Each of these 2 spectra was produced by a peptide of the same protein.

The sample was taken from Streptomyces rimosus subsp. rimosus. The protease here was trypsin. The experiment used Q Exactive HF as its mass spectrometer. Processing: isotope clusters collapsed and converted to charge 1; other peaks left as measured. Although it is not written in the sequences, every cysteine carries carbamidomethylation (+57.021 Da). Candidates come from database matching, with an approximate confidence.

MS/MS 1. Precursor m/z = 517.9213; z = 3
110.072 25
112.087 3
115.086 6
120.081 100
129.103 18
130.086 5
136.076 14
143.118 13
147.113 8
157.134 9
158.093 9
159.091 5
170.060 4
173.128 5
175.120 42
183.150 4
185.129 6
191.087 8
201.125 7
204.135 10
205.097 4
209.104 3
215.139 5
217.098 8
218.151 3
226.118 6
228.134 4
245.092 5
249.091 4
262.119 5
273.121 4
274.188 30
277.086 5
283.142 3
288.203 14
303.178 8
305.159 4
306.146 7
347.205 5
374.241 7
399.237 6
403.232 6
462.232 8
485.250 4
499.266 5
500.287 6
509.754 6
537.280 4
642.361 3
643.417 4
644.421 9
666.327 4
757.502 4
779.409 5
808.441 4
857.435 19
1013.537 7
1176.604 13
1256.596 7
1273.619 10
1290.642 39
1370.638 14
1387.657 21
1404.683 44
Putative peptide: FNNYRPQFYFR
Probability correct: 99%
What each peak is:
* 120.08 = imm(F)
* 1404.68 = y10
* 175.12 = y1
* 1290.64 = y9
* 1387.66 = y10-NH3
* 857.44 = y6
* 136.08 = imm(Y)
* 1176.60 = y8
* 1273.62 = y9-NH3
* 158.09 = y1-NH3
* 1013.54 = y7
* 226.12 = int(PQ)
* 262.12 = b2
* 245.09 = b2-NH3
* 305.16 = y2-NH3
* 485.25 = y3
* 112.09 = imm(R-NH3)

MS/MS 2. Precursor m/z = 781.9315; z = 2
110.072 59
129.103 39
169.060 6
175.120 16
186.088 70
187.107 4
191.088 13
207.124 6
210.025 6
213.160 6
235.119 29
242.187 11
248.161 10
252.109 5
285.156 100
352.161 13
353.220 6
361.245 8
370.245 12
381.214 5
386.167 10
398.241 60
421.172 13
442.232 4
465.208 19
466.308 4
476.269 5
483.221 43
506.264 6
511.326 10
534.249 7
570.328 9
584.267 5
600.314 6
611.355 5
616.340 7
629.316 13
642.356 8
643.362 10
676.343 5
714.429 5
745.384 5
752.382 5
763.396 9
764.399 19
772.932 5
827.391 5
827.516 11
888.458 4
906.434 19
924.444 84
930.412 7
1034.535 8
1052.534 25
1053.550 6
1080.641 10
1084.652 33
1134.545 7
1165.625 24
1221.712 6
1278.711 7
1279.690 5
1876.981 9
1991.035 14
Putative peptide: GQVIIKPGSVTPHTE
Probability correct: 99%
What each peak is:
* 285.16 = b3
* 924.44 = y9
* 186.09 = b2
* 398.24 = b4
* 110.07 = imm(H)
* 483.22 = y4
* 235.12 = int(PH)
* 1052.53 = y10
* 1165.63 = y11
* 465.21 = y4-H2O
* 906.43 = y9-H2O
* 370.25 = a4
* 242.19 = int(IK)
* 386.17 = y3
* 511.33 = b5
* 1080.64 = b11
* 1034.54 = y10-H2O
* 1278.71 = y12
* 169.06 = b2-NH3
* 207.12 = int(PH-CO)
* 213.16 = int(VI)
* 827.39 = y8
* 772.93 = precursor-H2O 2+
* 381.21 = b4-NH3
* 584.27 = y5
* 442.23 = int(PGSVT)
* 187.11 = int(SV)

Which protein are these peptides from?
Elongation factor Tu (tuf2, A0ABY3Z539).

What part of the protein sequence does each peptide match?
GQVIIKPGSVTPHTE (293-307), FNNYRPQFYFR (327-337).

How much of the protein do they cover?
7% coverage, from 26 of 397 residues.